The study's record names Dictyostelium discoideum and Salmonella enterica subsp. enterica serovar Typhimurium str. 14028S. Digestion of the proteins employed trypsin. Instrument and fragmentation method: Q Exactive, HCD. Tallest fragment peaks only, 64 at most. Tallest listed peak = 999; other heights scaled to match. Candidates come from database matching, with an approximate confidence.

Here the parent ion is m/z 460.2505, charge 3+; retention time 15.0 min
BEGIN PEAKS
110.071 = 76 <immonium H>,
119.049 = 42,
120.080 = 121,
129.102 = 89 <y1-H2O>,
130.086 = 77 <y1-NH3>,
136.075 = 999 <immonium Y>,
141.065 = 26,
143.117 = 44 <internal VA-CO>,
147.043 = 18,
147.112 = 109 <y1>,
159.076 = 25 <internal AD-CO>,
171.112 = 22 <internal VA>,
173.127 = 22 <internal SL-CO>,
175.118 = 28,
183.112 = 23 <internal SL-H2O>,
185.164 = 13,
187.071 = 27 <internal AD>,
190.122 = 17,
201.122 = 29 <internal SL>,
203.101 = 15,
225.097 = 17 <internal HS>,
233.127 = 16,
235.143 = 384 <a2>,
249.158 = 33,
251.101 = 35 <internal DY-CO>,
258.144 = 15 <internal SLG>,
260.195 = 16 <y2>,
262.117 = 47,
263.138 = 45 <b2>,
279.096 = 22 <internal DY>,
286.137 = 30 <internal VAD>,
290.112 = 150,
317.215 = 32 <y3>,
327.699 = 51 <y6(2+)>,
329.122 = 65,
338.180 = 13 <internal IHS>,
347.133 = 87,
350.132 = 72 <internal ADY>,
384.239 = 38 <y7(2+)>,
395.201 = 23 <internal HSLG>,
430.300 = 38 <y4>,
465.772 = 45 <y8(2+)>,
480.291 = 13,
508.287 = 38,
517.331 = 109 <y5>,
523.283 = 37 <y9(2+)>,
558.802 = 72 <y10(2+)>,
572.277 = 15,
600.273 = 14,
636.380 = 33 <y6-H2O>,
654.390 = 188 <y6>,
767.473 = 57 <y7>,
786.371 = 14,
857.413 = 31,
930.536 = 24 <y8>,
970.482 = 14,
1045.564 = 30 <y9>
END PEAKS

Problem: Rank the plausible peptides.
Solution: YVADYIHSLGLK (0.99)